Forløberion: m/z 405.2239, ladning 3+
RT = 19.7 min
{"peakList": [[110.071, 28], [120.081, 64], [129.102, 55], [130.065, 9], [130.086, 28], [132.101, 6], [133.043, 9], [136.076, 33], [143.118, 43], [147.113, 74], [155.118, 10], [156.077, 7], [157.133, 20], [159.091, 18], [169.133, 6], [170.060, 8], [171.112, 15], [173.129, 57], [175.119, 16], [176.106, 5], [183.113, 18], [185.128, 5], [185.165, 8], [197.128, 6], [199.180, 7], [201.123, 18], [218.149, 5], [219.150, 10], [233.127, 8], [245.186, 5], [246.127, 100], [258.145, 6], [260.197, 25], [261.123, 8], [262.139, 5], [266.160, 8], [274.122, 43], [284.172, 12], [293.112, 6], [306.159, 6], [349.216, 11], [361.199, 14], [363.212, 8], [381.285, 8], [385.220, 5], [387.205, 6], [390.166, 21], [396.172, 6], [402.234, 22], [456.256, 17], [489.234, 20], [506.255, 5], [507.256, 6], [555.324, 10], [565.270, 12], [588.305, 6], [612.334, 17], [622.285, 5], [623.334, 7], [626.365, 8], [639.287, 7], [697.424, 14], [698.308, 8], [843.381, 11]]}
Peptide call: PYEVVAVATHK (prob. 99%)
Formula: C56H88N14O16 | Calculated mass: 1212.6503 Da | Matched intensity: 32% | Precursor neutral mass: 1212.650 Da
Peaks accounted for: {"110.071": "Imm-H", "129.102": "y1-H2O", "130.086": "y1-NH3", "136.076": "Imm-Y", "147.113": "y1", "233.127": "a2", "261.123": "b2", "266.160": "y2-H2O", "284.172": "y2", "385.220": "y3", "390.166": "b3", "456.256": "y4", "489.234": "b4", "555.324": "y5", "588.305": "b5", "626.365": "y6"}

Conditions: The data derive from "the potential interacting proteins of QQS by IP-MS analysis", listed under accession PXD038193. The sample was prepared from Arabidopsis thaliana. The study looks for proteins that interact with QQS in Arabidopsis anthers at flower stages 12-15. Anthers from plants overexpressing tagged QQS (35S:QQS-Flag or 35S:QQS-GFP) and from wild type were immunoprecipitated with anti-FLAG or anti-GFP and analysed by MS. Wild type serves as the background control for each tag. Recorded for this sample: material: anthers; time: flower stage 12-15; genotype: QQS overexpression (35S:QQS-Flag); extract: anti-FLAG immunoprecipitation. Peptides were produced with trypsin as the protease. Fragmentation was carried out by HCD, with LTQ as the instrument.